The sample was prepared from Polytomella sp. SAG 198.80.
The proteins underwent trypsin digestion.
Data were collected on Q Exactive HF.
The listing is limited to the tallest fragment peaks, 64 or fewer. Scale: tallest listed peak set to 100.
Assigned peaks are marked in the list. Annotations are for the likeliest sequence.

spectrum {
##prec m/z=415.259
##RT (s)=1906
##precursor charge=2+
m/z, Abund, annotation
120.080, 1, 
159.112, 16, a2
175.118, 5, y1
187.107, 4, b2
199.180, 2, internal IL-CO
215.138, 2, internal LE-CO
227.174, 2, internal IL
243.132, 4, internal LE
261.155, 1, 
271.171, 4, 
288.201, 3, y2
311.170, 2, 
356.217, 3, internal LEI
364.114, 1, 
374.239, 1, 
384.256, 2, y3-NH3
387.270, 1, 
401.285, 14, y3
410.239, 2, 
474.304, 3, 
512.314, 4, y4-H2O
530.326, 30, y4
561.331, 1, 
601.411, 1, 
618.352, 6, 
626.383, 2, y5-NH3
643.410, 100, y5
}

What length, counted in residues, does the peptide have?
It has 7 residues.

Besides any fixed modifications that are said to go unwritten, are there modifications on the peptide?
Modifications to report: none.

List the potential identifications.
SVLEILR
Posterior probability: 0.99
Close rivals: n/a
Likely co-fragmented peptide: NPVVIVGSSVLR (3+, m/z 413.92): b3 = 311.170, y3 = 387.270, b4 = 410.239, y4 = 474.304, y5 = 561.331, y6 = 618.352